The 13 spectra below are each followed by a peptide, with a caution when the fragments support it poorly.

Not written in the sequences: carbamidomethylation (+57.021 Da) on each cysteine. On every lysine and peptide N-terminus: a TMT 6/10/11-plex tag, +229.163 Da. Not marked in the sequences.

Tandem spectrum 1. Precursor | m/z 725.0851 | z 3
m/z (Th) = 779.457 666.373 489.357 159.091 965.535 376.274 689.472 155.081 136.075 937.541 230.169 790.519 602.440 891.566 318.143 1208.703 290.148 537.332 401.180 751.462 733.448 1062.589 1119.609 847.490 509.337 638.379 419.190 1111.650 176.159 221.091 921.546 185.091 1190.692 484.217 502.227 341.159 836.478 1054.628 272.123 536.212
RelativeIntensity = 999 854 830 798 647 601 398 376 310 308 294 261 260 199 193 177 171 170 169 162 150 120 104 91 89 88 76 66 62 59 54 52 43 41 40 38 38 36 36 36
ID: HGLELWPGYTTSILK (very high)
Elemental formula: C97[13C]8H163N21[15N]2O26
Bonds covered: 12 of 14
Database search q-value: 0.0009
Fragment assignments: b5 (779.46), b4 (666.37), y2 (489.36), W immonium (159.09), b6 (965.54), y1 (376.27), y4 (689.47), PG internal (155.08), Y immonium (136.08), a6 (937.54), cleaved tag (230.17), y5 (790.52), y3 (602.44), y6 (891.57), PGY internal (318.14), y9 (1208.70), b3 (537.33), a5 (751.46), b7 (1062.59), b8 (1119.61), a3 (509.34), a4 (638.38), PGYT internal (419.19), y8 (1111.65), GY internal (221.09), y9-18 (1190.69), WPG internal (341.16), y7 (1054.63)

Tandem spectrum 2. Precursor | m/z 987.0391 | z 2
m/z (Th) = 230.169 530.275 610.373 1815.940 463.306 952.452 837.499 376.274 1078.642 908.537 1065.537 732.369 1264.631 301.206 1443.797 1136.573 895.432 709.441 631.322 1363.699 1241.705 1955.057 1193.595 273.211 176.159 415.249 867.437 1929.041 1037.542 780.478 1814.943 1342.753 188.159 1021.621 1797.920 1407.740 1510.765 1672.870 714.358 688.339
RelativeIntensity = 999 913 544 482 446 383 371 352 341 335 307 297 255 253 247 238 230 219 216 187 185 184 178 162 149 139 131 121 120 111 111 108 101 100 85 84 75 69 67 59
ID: ANDTTYGLAGAVFSK (very high)
Elemental formula: C83[13C]8H143N19[15N]2O27
Bonds covered: 14 of 14
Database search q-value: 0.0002
Protein's organism: Nematostella vectensis
Fragment assignments: cleaved tag (230.17), b3 (530.28), y3 (610.37), y2 (463.31), b7 (952.45), y6 (837.50), y1 (376.27), y9 (1078.64), y7 (908.54), b8 (1065.54), b5 (732.37), b11 (1264.63), b1 (301.21), y12 (1443.80), b9 (1136.57), b6 (895.43), y4 (709.44), b4 (631.32), b12 (1363.70), y10 (1241.71), b10 (1193.60), a1 (273.21), b2 (415.25), a6 (867.44), a8 (1037.54), y5 (780.48), y11 (1342.75), y8 (1021.62), b13 (1510.77), y14 (1672.87), b5-18 (714.36)

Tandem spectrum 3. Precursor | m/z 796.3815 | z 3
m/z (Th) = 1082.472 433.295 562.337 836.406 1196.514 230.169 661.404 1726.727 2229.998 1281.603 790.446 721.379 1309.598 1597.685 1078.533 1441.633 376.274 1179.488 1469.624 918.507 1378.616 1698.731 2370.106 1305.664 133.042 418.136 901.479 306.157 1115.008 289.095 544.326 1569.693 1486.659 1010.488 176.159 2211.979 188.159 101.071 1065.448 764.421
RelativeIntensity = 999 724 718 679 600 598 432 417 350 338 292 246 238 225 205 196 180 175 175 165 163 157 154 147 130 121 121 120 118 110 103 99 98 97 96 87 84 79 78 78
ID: YGRDDMDNICQEVEGK (very high)
Elemental formula: C93[13C]8H161N25[15N]2O35S2
Bonds covered: 11 of 15
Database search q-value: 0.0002
Protein's organism: Nematostella vectensis
Fragment assignments: b7 (1082.47), y2 (433.30), y3 (562.34), b5 (836.41), b8 (1196.51), cleaved tag (230.17), y4 (661.40), b12 (1726.73), a9 (1281.60), y5 (790.45), b4 (721.38), b9 (1309.60), b11 (1597.69), y7 (1078.53), a10 (1441.63), y1 (376.27), b8-17 (1179.49), b10 (1469.62), y6 (918.51), a12 (1698.73), y9 (1305.66), C(cam) immonium (133.04), CQE internal (418.14), y6-17 (901.48), CQ internal (289.10), y3-18 (544.33), a11 (1569.69), Q immonium (101.07), b7-17 (1065.45)

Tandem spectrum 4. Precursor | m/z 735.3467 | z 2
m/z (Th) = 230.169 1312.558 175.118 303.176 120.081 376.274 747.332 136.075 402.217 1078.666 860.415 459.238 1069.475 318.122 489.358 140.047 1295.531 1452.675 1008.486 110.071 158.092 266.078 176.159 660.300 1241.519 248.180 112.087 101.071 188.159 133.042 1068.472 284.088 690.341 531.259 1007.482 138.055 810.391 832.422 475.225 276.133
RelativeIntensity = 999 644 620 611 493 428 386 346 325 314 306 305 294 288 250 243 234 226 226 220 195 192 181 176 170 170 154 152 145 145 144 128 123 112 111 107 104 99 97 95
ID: GDEESIFQCR (very high)
Elemental formula: C58[13C]4H97N16[15N]O22S
Bonds covered: 7 of 9
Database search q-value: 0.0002
Fragment assignments: cleaved tag (230.17), y1 (175.12), F immonium (120.08), b5 (747.33), b2 (402.22), b6 (860.42), y2-17 (318.12), y1-17 (158.09), b4 (660.30), R-17 immonium (112.09), Q immonium (101.07), C(cam) immonium (133.04), y8 (1068.47), b3 (531.26), b7 (1007.48), y6 (810.39), a6 (832.42)

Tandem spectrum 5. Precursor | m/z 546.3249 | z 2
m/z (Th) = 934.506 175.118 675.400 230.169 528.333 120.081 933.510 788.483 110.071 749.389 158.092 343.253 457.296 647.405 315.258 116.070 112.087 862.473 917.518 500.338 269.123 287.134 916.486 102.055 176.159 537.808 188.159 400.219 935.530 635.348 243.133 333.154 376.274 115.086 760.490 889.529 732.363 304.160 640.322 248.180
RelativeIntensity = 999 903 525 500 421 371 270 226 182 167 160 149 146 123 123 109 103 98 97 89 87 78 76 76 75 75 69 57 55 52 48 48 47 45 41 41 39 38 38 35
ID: LNAFLER (very high)
Elemental formula: C47[13C]4H83N12[15N]O13
Bonds covered: 6 of 6
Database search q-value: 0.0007
Protein's organism: Nematostella vectensis
Fragment assignments: y1 (175.12), b4 (675.40), cleaved tag (230.17), b3 (528.33), F immonium (120.08), b5 (788.48), y6 (749.39), y1-17 (158.09), b1 (343.25), b2 (457.30), a4 (647.41), a1 (315.26), R-17 immonium (112.09), b6 (917.52), a3 (500.34), y2-17 (287.13), E immonium (102.06), precursor-17^2 (537.81), y3-17 (400.22), y5 (635.35), LE internal (243.13), NAF internal (333.15), a5 (760.49), a6 (889.53), y6-17 (732.36), y2 (304.16)

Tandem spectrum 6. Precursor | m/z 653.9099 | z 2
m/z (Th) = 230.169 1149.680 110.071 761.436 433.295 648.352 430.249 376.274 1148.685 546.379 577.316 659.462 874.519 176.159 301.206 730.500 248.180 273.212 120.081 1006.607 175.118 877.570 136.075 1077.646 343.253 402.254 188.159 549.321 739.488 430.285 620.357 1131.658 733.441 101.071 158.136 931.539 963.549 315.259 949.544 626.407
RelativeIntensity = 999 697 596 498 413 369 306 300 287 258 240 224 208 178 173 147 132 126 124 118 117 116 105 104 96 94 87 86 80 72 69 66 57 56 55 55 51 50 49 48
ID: LM[Oxidation]ASLLGK (moderate) / LM[Oxidation]SALLGK (very low)
The peaks leave doubt about the order of one residue pair.
Fragment assignments for the leading candidate: cleaved tag (230.17), b5 (761.44), y2 (433.30), b4 (648.35), y1 (376.27), y3 (546.38), y4 (659.46), b6 (874.52), b1 (343.25), a4 (620.36), a5 (733.44), b7 (931.54), a1 (315.26)

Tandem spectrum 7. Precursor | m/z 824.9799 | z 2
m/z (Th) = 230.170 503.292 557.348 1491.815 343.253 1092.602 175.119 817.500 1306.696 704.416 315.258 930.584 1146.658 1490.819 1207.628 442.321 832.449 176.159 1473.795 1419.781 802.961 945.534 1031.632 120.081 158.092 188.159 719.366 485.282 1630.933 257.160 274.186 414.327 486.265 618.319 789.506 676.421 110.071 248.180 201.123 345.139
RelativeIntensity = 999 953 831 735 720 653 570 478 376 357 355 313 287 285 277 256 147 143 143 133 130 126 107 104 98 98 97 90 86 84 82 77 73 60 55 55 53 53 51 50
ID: LVDFLLTDQTVR (very high)
Elemental formula: C72[13C]4H126N17[15N]O22
Bonds covered: 10 of 11
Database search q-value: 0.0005
Protein's organism: Nematostella vectensis
Fragment assignments: cleaved tag (230.17), y4 (503.29), b3 (557.35), b1 (343.25), y9 (1092.60), y1 (175.12), b5 (817.50), y11 (1306.70), b4 (704.42), a1 (315.26), b6 (930.58), b8 (1146.66), y10 (1207.63), b2 (442.32), y7 (832.45), y8 (945.53), b7 (1031.63), F immonium (120.08), y1-17 (158.09), y6 (719.37), y4-18 (485.28), y2-17 (257.16), y2 (274.19), a2 (414.33), y4-17 (486.27), y5 (618.32), a5 (789.51), a4 (676.42), TV internal (201.12), TDQ internal (345.14)

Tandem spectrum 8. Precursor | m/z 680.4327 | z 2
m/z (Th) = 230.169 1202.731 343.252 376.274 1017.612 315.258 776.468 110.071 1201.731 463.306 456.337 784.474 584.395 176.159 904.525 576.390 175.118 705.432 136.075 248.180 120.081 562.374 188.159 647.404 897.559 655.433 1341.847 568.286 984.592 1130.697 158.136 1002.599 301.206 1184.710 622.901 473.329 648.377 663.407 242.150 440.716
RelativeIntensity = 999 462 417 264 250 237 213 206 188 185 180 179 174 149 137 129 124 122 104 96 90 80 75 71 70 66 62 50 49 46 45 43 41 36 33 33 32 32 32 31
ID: ILQAELSK (very high)
Elemental formula: C56[13C]8H112N12[15N]2O17
Bonds covered: 7 of 7
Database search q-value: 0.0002
Protein's organism: Nematostella vectensis
Fragment assignments: cleaved tag (230.17), b1 (343.25), y1 (376.27), y7 (1017.61), a1 (315.26), y5 (776.47), y2 (463.31), b2 (456.34), b5 (784.47), b3 (584.40), y6 (904.53), y3 (576.39), y4 (705.43), b6 (897.56), b4 (655.43), b7 (984.59), LQ internal (242.15)

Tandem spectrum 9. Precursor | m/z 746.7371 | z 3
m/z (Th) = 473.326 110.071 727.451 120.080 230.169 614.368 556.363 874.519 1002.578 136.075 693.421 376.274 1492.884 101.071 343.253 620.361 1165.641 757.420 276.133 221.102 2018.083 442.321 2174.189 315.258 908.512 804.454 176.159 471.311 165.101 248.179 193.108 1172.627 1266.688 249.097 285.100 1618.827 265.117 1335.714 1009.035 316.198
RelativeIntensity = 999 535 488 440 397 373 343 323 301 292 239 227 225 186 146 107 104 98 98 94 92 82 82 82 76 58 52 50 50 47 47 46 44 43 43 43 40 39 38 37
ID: IVGDIFQYTSQHM[Oxidation]PK (very high)
Elemental formula: C96[13C]8H162N22[15N]2O28S
Bonds covered: 12 of 14
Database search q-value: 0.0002
Protein's organism: Nematostella vectensis
Fragment assignments: y2 (473.33), H immonium (110.07), b5 (727.45), F immonium (120.08), cleaved tag (230.17), b4 (614.37), y3-64 (556.36), b6 (874.52), b7 (1002.58), Y immonium (136.08), y4-64 (693.42), y1 (376.27), Q immonium (101.07), b1 (343.25), y3 (620.36), b8 (1165.64), y4 (757.42), FQ internal (276.13), b2 (442.32), a1 (315.26), y6-64 (908.51), y8-64 (1172.63), b9 (1266.69), HM[Oxidation] internal (285.10), b12 (1618.83), YT internal (265.12), b10-18 (1335.71)

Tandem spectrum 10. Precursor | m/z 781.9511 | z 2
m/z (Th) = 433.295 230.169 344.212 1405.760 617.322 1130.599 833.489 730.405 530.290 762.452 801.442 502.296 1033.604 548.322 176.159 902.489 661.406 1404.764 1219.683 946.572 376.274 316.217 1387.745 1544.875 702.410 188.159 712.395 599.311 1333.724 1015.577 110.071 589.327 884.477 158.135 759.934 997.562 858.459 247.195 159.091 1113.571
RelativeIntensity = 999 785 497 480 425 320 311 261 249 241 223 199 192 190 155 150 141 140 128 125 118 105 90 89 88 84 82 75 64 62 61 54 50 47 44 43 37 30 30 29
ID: NWSIATLDGK (very high)
Elemental formula: C65[13C]8H117N15[15N]2O20
Bonds covered: 9 of 9
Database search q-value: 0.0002
Protein's organism: Nematostella vectensis
Fragment assignments: y2 (433.30), cleaved tag (230.17), b1 (344.21), b3 (617.32), b8 (1130.60), y6 (833.49), b4 (730.41), b2 (530.29), y5 (762.45), b5 (801.44), a2 (502.30), y8 (1033.60), y3 (548.32), b6 (902.49), y4 (661.41), y9 (1219.68), y7 (946.57), y1 (376.27), a1 (316.22), a4 (702.41), b4-18 (712.40), b3-18 (599.31), b7 (1015.58), a3 (589.33), b6-18 (884.48), b7-18 (997.56), W immonium (159.09), b8-17 (1113.57)

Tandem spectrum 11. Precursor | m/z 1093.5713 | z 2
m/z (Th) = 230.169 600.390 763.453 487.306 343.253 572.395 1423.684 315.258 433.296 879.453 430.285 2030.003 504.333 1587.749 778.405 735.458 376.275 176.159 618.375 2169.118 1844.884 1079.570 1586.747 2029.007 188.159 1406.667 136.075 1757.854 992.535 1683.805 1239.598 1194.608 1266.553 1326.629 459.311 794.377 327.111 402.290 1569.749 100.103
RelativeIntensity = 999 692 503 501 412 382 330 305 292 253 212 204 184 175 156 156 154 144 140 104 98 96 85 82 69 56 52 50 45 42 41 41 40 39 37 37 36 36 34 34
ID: ISGIYPSCSITCNAGK (very high)
Elemental formula: C88[13C]8H158N22[15N]2O29S2
Bonds covered: 15 of 15
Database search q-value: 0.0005
Protein's organism: Nematostella vectensis
Fragment assignments: cleaved tag (230.17), b4 (600.39), b5 (763.45), b3 (487.31), b1 (343.25), a4 (572.40), y11 (1423.68), a1 (315.26), y2 (433.30), y6 (879.45), b2 (430.29), y3 (504.33), y5 (778.41), a5 (735.46), y1 (376.28), y4 (618.38), y8 (1079.57), y12 (1586.75), y11-17 (1406.67), Y immonium (136.08), y7 (992.54), y9 (1239.60), b9 (1194.61), y10 (1326.63), a3 (459.31), a2 (402.29)

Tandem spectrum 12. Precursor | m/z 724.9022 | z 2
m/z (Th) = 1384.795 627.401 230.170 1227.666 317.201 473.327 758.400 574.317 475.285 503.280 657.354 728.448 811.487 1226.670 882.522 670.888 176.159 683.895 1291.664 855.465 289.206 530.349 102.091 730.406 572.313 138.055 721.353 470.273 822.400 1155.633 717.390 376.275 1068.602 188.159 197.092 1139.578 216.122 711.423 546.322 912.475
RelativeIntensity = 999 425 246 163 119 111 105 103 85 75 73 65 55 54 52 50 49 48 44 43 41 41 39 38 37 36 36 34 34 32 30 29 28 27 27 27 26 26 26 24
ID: SWAM[Oxidation]TPGPK (very high)
Elemental formula: C60[13C]8H107N13[15N]2O17S
Bonds covered: 8 of 8
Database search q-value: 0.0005
Protein's organism: Nematostella vectensis
Fragment assignments: y4 (627.40), cleaved tag (230.17), b1 (317.20), y2 (473.33), b5-64 (758.40), b3 (574.32), a2 (475.29), b2 (503.28), b4-64 (657.35), y5 (728.45), y6-64 (811.49), y7-64 (882.52), a1 (289.21), y3 (530.35), b4 (721.35), b5 (822.40), y1 (376.28), y8-64 (1068.60), y5-17 (711.42), a3 (546.32), b7-64 (912.48)

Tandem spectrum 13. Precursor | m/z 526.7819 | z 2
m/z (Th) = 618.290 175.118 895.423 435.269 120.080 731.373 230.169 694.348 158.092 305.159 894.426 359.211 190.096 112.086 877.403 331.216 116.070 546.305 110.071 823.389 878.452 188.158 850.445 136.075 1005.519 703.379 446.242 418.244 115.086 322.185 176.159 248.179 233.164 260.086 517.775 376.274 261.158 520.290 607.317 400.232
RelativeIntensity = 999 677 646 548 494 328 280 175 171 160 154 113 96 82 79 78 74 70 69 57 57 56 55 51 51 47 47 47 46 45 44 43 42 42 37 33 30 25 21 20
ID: ESGDLFR (low) / ESGDIFR (low)
The I/L forms fit the peaks equally well.
Fragment assignments for the leading candidate: b4 (618.29), y1 (175.12), y3 (435.27), F immonium (120.08), b5 (731.37), cleaved tag (230.17), y6 (694.35), y1-17 (158.09), y2-17 (305.16), b1 (359.21), R-17 immonium (112.09), a1 (331.22), a5 (703.38), b2 (446.24), a2 (418.24), y2 (322.19), LF-28 internal (233.16), SGD internal (260.09), precursor-18^2 (517.78), LF internal (261.16), y5 (607.32)

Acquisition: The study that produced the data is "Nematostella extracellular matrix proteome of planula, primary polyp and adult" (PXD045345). The sample material stems from Nematostella vectensis. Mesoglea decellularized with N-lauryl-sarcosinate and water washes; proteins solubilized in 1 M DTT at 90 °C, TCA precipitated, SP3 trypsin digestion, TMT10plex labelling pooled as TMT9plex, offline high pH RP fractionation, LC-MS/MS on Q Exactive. Enzyme used for proteolysis: trypsin. Measured on Q Exactive.